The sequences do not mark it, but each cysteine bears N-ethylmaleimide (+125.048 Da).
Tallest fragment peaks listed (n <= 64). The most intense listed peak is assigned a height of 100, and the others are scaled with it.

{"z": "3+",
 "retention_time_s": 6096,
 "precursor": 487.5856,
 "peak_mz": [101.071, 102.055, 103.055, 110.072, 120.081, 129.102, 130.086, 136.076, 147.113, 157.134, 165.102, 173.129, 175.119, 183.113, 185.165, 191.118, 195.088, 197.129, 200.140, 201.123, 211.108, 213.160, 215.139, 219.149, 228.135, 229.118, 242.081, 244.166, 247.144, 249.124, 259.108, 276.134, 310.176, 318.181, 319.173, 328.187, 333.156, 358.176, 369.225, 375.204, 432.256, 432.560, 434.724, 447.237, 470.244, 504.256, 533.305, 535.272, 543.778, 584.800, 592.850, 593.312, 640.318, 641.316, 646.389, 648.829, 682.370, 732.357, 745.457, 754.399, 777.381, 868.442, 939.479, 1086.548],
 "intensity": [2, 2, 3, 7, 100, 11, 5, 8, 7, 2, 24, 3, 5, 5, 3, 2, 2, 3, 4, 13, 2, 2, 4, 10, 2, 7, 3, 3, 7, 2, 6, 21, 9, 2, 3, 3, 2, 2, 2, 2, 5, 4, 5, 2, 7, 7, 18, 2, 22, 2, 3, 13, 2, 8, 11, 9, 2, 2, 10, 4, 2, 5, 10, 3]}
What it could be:
#1 FQVFANLHGHYK | very strong, 99%
Mods: none
Calculated mass: 1459.7361 Da
Explained intensity: 64%
Source protein: Midasin (Dmel\CG13185, A8DYB0)
Order not fixed by the main ion series: F1-Q2
Annotated peaks:
120.081  immonium F
543.778  y9++
276.134  b2
593.312  b5
129.102  y1-H2O
939.479  y8
219.149  VF-CO internal
310.176  y2
641.316  y5
136.076  immonium Y
504.256  y4
110.072  immonium H
470.244  y8++
147.113  y1
247.144  VF internal
259.108  b2-NH3
434.724  y7++
868.442  y7
130.086  y1-NH3
200.140  QV-CO internal
754.399  y6
1086.548  y9
333.156  FAN internal
228.135  QV internal
447.237  y3
358.176  b3-NH3
101.071  immonium Q
584.800  y10-NH3++
195.088  HG internal
318.181  VFA internal
375.204  b3

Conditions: Organism(s): Drosophila melanogaster. Sample details: strain: S2R+; material: cells; genotype: control knockdown (lacZ dsRNA). Enzyme: trypsin. Which instrument and fragmentation? Q Exactive Plus and HCD.